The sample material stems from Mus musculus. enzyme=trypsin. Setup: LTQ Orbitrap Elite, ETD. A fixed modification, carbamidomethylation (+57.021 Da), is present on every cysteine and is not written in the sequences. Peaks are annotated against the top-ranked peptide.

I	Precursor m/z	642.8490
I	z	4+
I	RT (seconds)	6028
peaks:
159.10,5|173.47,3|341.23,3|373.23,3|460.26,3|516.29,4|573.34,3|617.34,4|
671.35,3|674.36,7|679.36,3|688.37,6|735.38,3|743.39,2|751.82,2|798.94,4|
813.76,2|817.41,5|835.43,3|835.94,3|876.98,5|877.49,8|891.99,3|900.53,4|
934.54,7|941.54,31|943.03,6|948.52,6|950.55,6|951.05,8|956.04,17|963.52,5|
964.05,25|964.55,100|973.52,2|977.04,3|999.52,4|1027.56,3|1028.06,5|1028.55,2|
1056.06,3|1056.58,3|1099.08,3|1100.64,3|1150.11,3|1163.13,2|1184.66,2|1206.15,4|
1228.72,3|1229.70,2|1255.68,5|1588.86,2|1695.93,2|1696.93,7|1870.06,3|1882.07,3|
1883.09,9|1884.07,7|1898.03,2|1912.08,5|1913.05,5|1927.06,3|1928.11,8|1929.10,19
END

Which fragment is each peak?
159.10 z(1) | 373.23 z(3) | 460.26 z(4) | 516.29 c(4) | 573.34 z(5) | 617.34 c(5) | 671.35 z(12)^2 | 674.36 c(6) | 688.37 z(6) | 735.38 z(13)^2 | 798.94 c(15)^2 | 813.76 z(22)^3 | 817.41 z(7) | 835.43 z(15)^2 | 876.98 c(16)^2 | 877.49 c(16)^2 iso1 | 891.99 z(16)^2 | 900.53 c(8) | 948.52 z(17)^2 | 973.52 z(8) | 977.04 z(18)^2 | 1027.56 z(19)^2 | 1028.06 z(19)^2 iso1 | 1099.08 c(20)^2 | 1100.64 c(10) | 1206.15 c(22)^2 | 1228.72 c(11)

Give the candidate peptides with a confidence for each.
LDRNTGLITVQGPVDREDLSTLR
Confidence: secure

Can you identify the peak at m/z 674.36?
The identity of the m/z 674.36 peak is c(6): the first 6 residues (LDRNTG), charge 1+.

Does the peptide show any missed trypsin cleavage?
2 missed, following R3 and R16.

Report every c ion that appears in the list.
c4, c5, c6, c8, c10, c11, c15, c16, c20 and c22.